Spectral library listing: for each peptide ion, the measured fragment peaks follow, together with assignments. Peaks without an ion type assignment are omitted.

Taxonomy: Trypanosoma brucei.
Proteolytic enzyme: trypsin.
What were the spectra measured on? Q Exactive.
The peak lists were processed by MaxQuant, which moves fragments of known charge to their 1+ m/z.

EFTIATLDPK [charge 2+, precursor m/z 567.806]
102.055 82 a1
120.081 999 Imm-F
129.102 403 y1-H2O
130.086 118 y1-NH3
147.113 265 y1
226.155 79 y2-H2O
244.166 952 y2
249.124 386 a2
259.108 74 b2-H2O
277.119 110 b2
360.156 225 b3-H2O
573.320 132 y5
644.362 497 y6
858.493 156 y8
Certainty: 99%

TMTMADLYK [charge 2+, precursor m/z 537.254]
104.054 185 Imm-M
129.103 517 y1-H2O
130.087 237 y1-NH3
136.076 749 Imm-Y
147.113 344 y1
205.101 999 a2
233.096 290 b2
310.178 245 y2
419.160 135 internal-TMAD
423.261 153 y3
609.324 296 y5
740.365 288 y6
841.414 846 y7
Certainty: 99%

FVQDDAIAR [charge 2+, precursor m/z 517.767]
101.072 120 Imm-Q
120.081 837 Imm-F
157.134 14 internal-AI-CO
158.092 13 y1-NH3
175.120 152 y1
185.129 14 internal-AI
219.149 750 a2
228.134 32 internal-VQ
229.131 27 b2-H2O
244.093 22 internal-QD
246.156 136 y2
247.144 116 b2
302.098 24 internal-DDA
359.240 84 y3
415.183 13 internal-DDAI
430.158 25 internal-QDDA
430.278 272 y4
545.305 244 y5
660.331 429 y6
770.379 345 y7-H2O
771.365 256 b7-H2O
788.391 999 y7
887.459 101 y8
Certainty: 99%

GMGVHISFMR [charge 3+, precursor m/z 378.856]
104.053 110 Imm-M
110.072 690 Imm-H
112.087 20 Imm-R-NH3
120.081 204 Imm-F
129.103 212 internal-GV-CO
157.098 26 internal-GV
158.093 63 y1-NH3
161.075 345 a2
173.130 23 internal-IS-CO
175.119 328 y1
189.070 73 b2
201.124 28 internal-IS
207.113 29 internal-SF-CO
223.156 219 internal-HI-CO
235.108 31 internal-SF
237.135 25 internal-VH
251.150 164 internal-HI
289.133 69 y2-NH3
294.156 378 internal-GVH
306.160 32 y2
407.243 26 internal-GVHI
436.203 21 y3-NH3
453.228 99 y3
523.234 25 y4-NH3
540.261 988 y4
635.334 34 y5-H2O
653.344 803 y5
790.404 999 y6
946.493 196 y8
Certainty: 99%